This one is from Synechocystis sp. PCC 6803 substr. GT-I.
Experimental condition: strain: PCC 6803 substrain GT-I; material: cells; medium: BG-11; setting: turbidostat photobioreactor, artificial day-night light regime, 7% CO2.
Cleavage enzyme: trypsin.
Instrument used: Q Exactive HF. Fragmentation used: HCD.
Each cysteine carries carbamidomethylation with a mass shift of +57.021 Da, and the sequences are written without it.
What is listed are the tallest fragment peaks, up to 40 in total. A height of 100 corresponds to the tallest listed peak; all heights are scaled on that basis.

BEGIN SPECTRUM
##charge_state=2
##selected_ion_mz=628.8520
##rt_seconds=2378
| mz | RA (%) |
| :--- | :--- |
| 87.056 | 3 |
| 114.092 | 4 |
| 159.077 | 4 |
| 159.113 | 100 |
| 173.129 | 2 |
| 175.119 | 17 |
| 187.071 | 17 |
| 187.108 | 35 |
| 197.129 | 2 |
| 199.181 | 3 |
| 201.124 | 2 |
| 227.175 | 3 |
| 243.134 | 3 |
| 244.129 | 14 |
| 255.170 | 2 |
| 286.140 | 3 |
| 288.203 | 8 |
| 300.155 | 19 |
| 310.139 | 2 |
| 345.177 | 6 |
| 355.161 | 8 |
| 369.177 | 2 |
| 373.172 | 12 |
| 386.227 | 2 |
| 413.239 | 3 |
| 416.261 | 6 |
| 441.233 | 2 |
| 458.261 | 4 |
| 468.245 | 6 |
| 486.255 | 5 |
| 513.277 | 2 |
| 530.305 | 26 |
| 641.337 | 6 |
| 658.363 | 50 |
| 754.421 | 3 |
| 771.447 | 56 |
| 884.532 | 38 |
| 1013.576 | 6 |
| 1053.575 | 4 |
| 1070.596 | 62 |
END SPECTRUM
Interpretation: SVGELLQNQIR
Match confidence: 0.99
Also possible: none close
PTMs: none
Formula: C53H93N17O18
Calculated monoisotopic mass: 1255.6884 Da
Explained intensity: 96%
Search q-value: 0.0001
Species: Synechocystis sp.
Measured neutral mass: 1255.689 Da
Stretches of unproven order: S1-V2
Annotated peaks:
N immonium 87.056
GE-28 internal 159.077
a2 159.113
y1 175.119
GE internal 187.071
b2 187.108
LL-28 internal 199.181
LL internal 227.175
EL internal 243.134
b3 244.129
VGE internal 286.140
y2 288.203
GEL internal 300.155
a4 345.177
b4-18 355.161
b4 373.172
y6(2+) 386.227
GELL internal 413.239
y3 416.261
a5 458.261
b5-18 468.245
b5 486.255
y4-17 513.277
y4 530.305
y5-17 641.337
y5 658.363
y6-17 754.421
y6 771.447
y7 884.532
y8 1013.576
y9-17 1053.575
y9 1070.596